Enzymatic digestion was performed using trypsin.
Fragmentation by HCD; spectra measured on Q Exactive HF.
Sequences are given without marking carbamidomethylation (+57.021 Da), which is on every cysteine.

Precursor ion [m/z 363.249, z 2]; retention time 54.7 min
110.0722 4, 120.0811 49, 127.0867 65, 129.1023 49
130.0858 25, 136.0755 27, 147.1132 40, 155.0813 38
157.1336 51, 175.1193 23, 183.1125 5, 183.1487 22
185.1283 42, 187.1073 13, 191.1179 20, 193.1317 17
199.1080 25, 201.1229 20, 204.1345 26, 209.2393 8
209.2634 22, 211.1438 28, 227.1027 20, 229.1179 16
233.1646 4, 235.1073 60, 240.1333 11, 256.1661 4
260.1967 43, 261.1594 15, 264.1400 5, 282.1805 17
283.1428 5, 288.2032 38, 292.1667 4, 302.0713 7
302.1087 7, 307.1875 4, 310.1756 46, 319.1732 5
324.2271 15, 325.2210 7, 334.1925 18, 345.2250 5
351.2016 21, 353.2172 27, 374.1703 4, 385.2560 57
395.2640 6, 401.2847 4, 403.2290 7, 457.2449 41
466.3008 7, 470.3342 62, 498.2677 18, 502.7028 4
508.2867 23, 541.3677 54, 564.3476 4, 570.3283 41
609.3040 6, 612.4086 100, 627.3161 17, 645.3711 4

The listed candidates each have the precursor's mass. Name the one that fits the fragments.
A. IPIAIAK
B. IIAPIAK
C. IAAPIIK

Which one? C, IAAPIIK. Matched b and y ion counts: 5 for A, 3 for B and 9 for C.

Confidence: very strong
Matched peaks:
129.1023 y1-H2O
130.0858 y1-NH3
147.1132 y1
157.1336 a2
185.1283 b2
240.1333 internal-AAP
256.1661 b3
260.1967 y2
282.1805 internal-API
324.2271 internal-PII
325.2210 a4
353.2172 b4
395.2640 internal-APII
466.3008 b5
470.3342 y4
541.3677 y5
612.4086 y6